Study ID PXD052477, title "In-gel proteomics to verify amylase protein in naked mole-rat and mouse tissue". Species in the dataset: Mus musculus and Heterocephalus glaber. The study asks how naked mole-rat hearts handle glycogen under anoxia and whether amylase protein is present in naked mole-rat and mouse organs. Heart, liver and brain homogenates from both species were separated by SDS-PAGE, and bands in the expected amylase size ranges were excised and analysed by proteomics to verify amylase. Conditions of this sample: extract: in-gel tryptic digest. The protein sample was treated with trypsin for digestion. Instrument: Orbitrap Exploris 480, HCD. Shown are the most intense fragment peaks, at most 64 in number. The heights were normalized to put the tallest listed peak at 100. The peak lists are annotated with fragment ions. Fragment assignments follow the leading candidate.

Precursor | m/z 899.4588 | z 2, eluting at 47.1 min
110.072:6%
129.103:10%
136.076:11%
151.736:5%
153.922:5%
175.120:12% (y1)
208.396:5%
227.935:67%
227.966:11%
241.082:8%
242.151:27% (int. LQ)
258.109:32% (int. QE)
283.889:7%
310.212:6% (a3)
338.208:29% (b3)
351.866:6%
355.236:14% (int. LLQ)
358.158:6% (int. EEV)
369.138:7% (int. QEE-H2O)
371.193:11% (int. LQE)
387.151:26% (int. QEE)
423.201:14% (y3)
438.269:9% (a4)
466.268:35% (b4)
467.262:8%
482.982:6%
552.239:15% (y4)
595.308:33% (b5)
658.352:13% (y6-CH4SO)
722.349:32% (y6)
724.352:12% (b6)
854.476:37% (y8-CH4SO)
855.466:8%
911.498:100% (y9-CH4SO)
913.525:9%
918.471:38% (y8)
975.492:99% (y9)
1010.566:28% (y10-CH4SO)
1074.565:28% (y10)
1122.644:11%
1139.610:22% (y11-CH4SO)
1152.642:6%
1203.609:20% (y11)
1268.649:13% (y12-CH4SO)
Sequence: (-17.03)-QLLQEEVGPVGLETM(+15.99)R, secure
Mods: cyclisation to pyroglutamate on the N-terminus and oxidation on M15 | Molecular formula: C77H128N20O27S | Precursor mass error: +2.9 ppm | Explained intensity: 79% | Backbone bonds with an ion: 10 of 15